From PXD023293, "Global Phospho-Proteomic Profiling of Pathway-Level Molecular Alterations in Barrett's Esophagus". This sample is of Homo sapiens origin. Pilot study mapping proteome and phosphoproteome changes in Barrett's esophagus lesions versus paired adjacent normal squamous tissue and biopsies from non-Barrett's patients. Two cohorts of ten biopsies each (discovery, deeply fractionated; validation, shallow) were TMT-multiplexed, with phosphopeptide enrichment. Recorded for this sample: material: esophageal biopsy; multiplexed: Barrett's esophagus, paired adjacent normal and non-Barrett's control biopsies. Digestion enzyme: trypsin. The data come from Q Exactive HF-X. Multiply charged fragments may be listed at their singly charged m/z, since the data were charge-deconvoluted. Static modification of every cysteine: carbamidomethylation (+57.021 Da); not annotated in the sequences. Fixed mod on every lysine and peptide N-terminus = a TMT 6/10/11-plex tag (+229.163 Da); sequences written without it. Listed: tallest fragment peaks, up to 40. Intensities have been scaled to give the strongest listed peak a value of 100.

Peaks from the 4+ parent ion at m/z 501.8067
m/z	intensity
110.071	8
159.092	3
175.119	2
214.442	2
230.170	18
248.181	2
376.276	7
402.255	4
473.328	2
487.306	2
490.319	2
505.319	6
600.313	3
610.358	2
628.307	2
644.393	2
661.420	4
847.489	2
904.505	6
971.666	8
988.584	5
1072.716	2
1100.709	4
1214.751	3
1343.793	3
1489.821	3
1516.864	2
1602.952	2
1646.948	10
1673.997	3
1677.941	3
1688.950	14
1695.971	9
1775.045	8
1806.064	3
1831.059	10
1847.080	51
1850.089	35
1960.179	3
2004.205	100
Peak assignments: 376.276: y1 +K, 505.319: y2 +E, 661.420: y3 +R, 904.505: y5 +NE, 1602.952: y9, 1673.997: y10 +A, 402.255: b2 +TA, 971.666: b5 +VIK, 1100.709: b6 +E, 1214.751: b7 +N, 1343.793: b8 +E, 487.306: y2-H2O, 644.393: y3-NH3, 473.328: a3, 1072.716: a6, 2004.205: p, 230.170: cleaved tag
Matches:
1. TAVIKENEREK: 99%
PTMs: only the fixed ones
Formula: C79[13C]12H157N20[15N]3O26
Precursor mass error: -0.3 ppm
Matched intensity: 49%
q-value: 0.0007
Source protein: STE20-like serine/threonine-protein kinase (SLK, Q9H2G2)
Protein positions: 416-426
Residues whose order the peaks leave open: V3-K5